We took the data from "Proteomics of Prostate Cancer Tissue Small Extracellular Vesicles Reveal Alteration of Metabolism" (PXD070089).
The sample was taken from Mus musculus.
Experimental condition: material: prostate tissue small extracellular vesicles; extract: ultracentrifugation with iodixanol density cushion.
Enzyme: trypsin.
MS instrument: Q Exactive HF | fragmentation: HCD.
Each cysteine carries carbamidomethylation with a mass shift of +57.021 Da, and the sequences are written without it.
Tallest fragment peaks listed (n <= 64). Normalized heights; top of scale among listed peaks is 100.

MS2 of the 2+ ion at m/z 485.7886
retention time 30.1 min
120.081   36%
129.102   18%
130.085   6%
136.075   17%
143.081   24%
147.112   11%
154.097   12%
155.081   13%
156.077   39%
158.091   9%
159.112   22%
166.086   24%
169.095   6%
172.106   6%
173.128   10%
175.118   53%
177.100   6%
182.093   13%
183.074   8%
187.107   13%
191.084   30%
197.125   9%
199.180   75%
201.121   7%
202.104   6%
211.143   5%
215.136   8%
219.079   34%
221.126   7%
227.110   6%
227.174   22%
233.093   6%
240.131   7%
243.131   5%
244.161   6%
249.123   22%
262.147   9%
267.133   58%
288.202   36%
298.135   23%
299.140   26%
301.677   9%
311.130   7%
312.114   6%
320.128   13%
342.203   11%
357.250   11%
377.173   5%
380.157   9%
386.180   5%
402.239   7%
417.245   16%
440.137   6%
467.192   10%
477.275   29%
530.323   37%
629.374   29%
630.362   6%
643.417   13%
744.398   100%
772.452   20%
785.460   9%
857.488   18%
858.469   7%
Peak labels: 175.12 [y1 +R]; 288.20 [y2 +I]; 402.24 [y3 +N]; 629.37 [y5 +VQ]; 744.40 [y6 +D]; 857.49 [y7 +L]; 227.17 [b2 +LL]; 342.20 [b3 +D]; 158.09 [y1-NH3]; 199.18 [a2]; 477.28 [precursor-NH3 2+]
Peptide call: LLDVQNIR, firm
Modified residues: none
Elemental formula: C42H75N13O13
Theoretical neutral mass: 969.5607 Da
Explained intensity: 34%
Species: Mus musculus
Neutral mass: 969.563 Da
Peptide ends: one end was not made by the enzyme
Order taken from the database: V4-Q5